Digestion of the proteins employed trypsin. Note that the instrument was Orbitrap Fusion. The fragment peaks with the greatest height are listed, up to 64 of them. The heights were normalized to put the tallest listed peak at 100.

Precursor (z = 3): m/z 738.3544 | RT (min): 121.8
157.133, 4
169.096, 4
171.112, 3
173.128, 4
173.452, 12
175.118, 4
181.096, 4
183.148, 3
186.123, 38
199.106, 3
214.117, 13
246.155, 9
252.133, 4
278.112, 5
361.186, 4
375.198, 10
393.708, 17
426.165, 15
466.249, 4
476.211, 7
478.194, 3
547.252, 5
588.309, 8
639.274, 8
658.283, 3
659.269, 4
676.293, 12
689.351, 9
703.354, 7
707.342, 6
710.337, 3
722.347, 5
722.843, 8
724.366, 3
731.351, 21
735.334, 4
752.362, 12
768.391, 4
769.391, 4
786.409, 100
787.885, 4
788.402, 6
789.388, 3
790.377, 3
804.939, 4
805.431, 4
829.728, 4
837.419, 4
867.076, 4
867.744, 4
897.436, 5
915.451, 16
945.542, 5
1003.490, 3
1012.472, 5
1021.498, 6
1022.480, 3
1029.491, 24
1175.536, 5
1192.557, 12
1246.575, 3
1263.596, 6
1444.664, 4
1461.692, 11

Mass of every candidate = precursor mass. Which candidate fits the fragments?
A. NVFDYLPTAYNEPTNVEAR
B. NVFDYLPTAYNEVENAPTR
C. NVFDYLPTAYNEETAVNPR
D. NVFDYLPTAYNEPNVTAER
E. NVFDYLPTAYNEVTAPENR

It is A, NVFDYLPTAYNEPTNVEAR. Count of matched b and y ions: 20 for A, 16 for B, 16 for C, 18 for D and 16 for E.

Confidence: 99%
Fragment annotation: y1 = 175.118, y2 = 246.155, y3 = 375.198, y5 = 588.309, y6 = 689.351, y7 = 786.409, y7++ = 393.708, y8 = 915.451, y9 = 1029.491, y10 = 1192.557, y11 = 1263.596, y13 = 1461.692, y13++ = 731.351, y14++ = 787.885, b2 = 214.117, b3 = 361.186, b4 = 476.211, b5 = 639.274, b6 = 752.362, b9 = 1021.498, y7-H2O = 768.391, y8-H2O = 897.436, y9-NH3 = 1012.472, y10-NH3 = 1175.536, y11-NH3 = 1246.575, y13-NH3 = 1444.664, y13-H2O++ = 722.347, y13-NH3++ = 722.843, b6-NH3 = 735.334, b9-H2O = 1003.490, a2 = 186.123, a6 = 724.366, int PT-CO = 171.112, int PT-H2O = 181.096, int PT = 199.106, int YN = 278.112, int FDY = 426.165, int AYNE = 478.194, int PTAYN = 547.252, int PTAYNE = 676.293